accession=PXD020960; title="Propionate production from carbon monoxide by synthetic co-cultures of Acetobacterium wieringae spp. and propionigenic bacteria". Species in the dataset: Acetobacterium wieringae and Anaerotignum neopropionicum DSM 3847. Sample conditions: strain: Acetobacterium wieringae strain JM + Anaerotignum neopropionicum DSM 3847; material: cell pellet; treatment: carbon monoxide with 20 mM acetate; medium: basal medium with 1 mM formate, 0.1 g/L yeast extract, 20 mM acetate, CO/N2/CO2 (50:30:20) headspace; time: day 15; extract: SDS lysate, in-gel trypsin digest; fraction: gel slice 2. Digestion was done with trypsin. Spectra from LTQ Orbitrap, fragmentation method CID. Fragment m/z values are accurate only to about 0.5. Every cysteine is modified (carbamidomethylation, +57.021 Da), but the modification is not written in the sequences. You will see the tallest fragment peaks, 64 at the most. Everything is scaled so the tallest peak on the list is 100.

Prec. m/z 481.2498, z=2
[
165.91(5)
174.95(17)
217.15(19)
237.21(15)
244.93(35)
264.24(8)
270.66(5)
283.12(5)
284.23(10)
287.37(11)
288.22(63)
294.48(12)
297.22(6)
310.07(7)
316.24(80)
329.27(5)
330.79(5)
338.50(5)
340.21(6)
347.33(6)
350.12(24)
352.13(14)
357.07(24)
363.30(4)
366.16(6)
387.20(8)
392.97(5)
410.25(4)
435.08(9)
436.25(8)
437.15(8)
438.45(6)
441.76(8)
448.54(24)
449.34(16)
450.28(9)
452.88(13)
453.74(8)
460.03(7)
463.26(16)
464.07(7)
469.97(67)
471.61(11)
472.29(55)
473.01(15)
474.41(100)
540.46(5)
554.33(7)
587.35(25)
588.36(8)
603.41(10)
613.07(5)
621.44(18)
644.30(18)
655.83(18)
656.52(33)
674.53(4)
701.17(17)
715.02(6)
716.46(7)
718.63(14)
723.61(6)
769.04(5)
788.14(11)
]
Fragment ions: y1 +R 174.95, y2 +L 288.22, y3 +W 474.41, y4 +L 587.35, y4^2+ 294.48, y5 +M 718.63, b3-H2O 357.07, parent-H2O^2+ 472.29, y4 M+1 588.36
Ranked matches:
  ENMLWLR (moderate)